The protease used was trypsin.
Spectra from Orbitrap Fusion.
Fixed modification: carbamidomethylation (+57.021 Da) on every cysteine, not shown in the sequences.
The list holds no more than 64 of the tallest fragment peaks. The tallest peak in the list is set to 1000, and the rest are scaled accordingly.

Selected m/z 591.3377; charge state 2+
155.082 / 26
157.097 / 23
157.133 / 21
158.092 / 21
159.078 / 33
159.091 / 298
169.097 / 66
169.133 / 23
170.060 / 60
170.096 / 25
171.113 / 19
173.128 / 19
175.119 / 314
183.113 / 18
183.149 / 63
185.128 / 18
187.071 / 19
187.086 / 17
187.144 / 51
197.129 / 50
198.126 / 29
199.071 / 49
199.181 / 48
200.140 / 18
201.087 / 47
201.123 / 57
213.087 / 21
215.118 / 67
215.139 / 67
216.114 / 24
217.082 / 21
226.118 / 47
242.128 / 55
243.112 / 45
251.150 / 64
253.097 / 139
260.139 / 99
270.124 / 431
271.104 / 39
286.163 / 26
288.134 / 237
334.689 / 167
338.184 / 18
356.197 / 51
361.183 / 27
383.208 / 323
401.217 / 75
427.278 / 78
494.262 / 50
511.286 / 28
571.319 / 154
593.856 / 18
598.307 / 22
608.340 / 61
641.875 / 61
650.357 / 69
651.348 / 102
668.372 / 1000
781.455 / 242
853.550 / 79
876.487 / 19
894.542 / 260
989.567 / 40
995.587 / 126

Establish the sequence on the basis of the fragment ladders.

Charge 2+ and m/z 591.3377 put the neutral mass of the precursor at 1180.661 Da.

The y ions, taken from the C-terminus, build up from water plus a proton (19.018):
y1 175.119: +156.101 = R
y? 361.183: +186.064 = a gap that could be W, or A + D, or E + G
y? 571.319: +210.136 = a gap that could be L/I + P
y? 668.372: +97.053 = P
y? 781.455: +113.083 = L/I
y? 894.542: +113.087 = L/I
y? 995.587: +101.045 = T
From the last y ion up to MH+: 186.08 = W

The b series is read from the N-terminus and starts from a proton (1.007):
b2 288.134: +287.127 = a gap that could be M + R, or T + W
b3 401.217: +113.083 = L/I

Partial sequence: WTLLP{210.136}{186.064}R. I and L are not distinguished.

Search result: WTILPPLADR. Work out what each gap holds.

210.136 Da is PL, whose residues add up to 210.137.
186.064 Da is AD, whose residues add up to 186.064.
Peptide mass: 1180.660 Da (calculated).

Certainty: high, 99%
Identified fragments: {"157.133": "internal-LA-CO", "158.092": "y1-NH3", "159.078": "internal-AD-CO", "159.091": "imm. W", "175.119": "y1", "185.128": "internal-LA", "187.071": "internal-AD", "187.144": "internal-TI-CO", "197.129": "internal-TI-H2O", "215.139": "internal-TI", "260.139": "a2", "270.124": "b2-H2O", "286.163": "y5++", "288.134": "b2", "334.689": "y6++", "361.183": "y3", "383.208": "b3-H2O", "401.217": "b3", "494.262": "internal-PPLAD", "571.319": "y5", "650.357": "y6-H2O", "651.348": "y6-NH3", "668.372": "y6", "781.455": "y7", "894.542": "y8", "995.587": "y9"}